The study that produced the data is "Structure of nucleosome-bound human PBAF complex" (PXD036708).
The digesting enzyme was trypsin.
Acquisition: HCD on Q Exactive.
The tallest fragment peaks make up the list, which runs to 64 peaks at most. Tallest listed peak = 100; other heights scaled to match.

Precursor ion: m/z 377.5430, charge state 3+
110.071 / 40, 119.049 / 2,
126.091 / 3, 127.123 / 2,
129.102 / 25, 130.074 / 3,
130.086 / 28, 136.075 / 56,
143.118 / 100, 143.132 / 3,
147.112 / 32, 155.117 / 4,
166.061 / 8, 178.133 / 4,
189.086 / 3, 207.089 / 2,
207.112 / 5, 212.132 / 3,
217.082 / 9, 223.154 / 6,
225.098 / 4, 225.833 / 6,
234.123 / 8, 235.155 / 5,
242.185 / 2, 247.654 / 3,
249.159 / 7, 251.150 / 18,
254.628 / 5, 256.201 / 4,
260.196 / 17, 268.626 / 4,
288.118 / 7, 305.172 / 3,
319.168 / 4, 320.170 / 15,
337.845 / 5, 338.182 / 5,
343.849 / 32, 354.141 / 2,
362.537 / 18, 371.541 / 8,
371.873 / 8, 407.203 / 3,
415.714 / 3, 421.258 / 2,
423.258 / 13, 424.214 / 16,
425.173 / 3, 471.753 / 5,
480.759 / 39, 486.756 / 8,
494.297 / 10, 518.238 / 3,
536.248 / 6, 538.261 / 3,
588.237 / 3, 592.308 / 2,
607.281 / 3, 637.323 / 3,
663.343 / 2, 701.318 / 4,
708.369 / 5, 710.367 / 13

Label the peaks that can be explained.
143.118 a1
136.075 imm(Y)
110.071 imm(H)
480.759 y8^2+
147.112 y1
130.086 y1-NH3
129.102 y1-H2O
251.150 internal LH
260.196 y2
424.214 y7^2+
320.170 internal LHS-H2O
423.258 y3
710.367 y6
494.297 y4
217.082 internal SE
371.873 precursor-NH3^3+
371.541 precursor-H2O^3+
288.118 internal SEA
223.154 internal LH-CO
471.753 y8-H2O^2+
338.182 internal LHS
708.369 b6
256.201 a2
225.098 internal HS
319.168 b5^2+
415.714 y7-NH3^2+
637.323 b5
189.086 internal SE-CO
212.132 y3^2+
247.654 y4^2+
207.089 internal HS-H2O
242.185 y2-H2O
421.258 b3
354.141 internal HSE

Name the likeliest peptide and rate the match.
(+57.02)-LLHSEAYLK
Conf.: probable, 85%

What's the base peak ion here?
m/z 143.118 = a1; the first residue (L), charge 1+, minus CO.

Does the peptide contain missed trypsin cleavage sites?
No missed cleavages.

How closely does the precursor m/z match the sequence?
Expected m/z 377.5450; deviation -5.3 ppm.